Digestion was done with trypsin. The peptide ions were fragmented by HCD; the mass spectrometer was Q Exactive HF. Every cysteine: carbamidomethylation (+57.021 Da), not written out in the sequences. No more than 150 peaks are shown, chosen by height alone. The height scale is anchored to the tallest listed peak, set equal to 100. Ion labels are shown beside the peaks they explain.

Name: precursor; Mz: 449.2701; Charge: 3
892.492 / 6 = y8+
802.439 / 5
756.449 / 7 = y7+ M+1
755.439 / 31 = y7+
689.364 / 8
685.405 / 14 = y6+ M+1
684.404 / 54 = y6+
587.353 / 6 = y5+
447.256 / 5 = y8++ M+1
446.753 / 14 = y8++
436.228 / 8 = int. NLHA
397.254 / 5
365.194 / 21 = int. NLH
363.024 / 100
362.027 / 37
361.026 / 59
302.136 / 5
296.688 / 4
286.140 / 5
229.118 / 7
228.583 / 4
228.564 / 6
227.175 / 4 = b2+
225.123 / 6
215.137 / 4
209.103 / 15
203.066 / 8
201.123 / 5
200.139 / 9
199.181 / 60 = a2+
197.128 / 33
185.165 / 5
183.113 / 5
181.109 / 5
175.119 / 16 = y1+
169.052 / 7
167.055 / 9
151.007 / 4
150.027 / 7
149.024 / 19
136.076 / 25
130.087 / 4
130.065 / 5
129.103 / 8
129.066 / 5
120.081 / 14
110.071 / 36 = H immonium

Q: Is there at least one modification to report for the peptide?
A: Modifications to report: none.

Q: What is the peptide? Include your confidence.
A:
* LINLHAPAEVLR, probability 0.99

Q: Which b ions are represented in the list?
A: b2.

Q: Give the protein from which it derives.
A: Small ribosomal subunit protein uS10 (rps-20, Q8WQA8), residues 87 to 98.

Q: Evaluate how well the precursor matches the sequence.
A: The error is +0.5 ppm relative to the theoretical m/z of 449.2699.